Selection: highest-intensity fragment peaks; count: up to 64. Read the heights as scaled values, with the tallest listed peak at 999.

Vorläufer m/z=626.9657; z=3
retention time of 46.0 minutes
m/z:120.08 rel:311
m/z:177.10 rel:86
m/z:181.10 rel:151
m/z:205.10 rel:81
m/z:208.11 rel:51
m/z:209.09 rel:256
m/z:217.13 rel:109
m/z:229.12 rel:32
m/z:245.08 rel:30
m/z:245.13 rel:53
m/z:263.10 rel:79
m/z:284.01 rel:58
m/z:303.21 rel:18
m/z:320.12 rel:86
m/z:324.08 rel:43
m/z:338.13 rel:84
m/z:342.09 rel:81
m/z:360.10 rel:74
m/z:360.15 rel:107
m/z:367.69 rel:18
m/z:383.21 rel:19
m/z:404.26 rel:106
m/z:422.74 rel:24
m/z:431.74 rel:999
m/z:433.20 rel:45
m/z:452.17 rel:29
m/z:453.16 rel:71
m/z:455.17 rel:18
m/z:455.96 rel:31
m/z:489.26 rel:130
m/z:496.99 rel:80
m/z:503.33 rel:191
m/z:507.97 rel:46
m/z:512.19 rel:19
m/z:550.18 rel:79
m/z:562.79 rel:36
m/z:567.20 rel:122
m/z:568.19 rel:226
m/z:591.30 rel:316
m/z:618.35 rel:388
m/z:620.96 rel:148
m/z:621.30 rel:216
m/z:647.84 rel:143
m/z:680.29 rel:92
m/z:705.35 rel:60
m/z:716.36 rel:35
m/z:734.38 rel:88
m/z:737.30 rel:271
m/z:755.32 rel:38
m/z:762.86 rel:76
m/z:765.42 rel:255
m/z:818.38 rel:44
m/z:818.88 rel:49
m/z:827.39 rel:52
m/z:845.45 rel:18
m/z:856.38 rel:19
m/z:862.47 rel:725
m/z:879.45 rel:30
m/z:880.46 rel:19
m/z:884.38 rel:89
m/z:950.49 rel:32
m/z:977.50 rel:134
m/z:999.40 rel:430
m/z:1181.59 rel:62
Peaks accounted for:
431.74,y7^2
862.47,y7
999.40,b9-18
618.35,y5
591.30,y10^2
120.08,immonium F
737.30,b7-18
209.09,b2-17
765.42,y6
568.19,b5-17
621.30,parent-17^3
503.33,y4
620.96,parent-18^3
647.84,y11^2
977.50,y8
489.26,y8^2
567.20,b5-18
217.13,internal PF-28
360.15,internal FDP
404.26,y3
680.29,b6-18
884.38,b8-18
320.12,internal GFD
177.10,internal GF-28
338.13,b3-17
205.10,internal GF
342.09,internal EDD-18
263.10,internal FD
762.86,y13^2
360.10,internal EDD
453.16,b4-17
1181.59,y10
705.35,y12^2
245.13,internal PF
827.39,y14^2
208.11,b2-18
818.88,y14-17^2
433.20,internal DLGF
818.38,y14-18^2
755.32,b7
562.79,y9^2
229.12,internal DL
245.08,internal ED
452.17,b4-18
422.74,y7-18^2
383.21,y6^2
303.21,y2
845.45,y7-17
Candidate peptides:
- QPEDDLGFDPFDVTRK | 99%
PTMs: none
Chemical formula: C83H123N21O29
Monoisotopic mass: 1877.8796 Da
Precursor mass error: -2.3 ppm
Explained intensity: 90%
Cleavages seen: 13 of 15
Neutral mass: 1877.875 Da
Order not fixed by the main ion series: Q1-P2, R15-K16

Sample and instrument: Organism(s): Homo sapiens. Cleavage enzyme: trypsin. Ion dissociation was performed by HCD.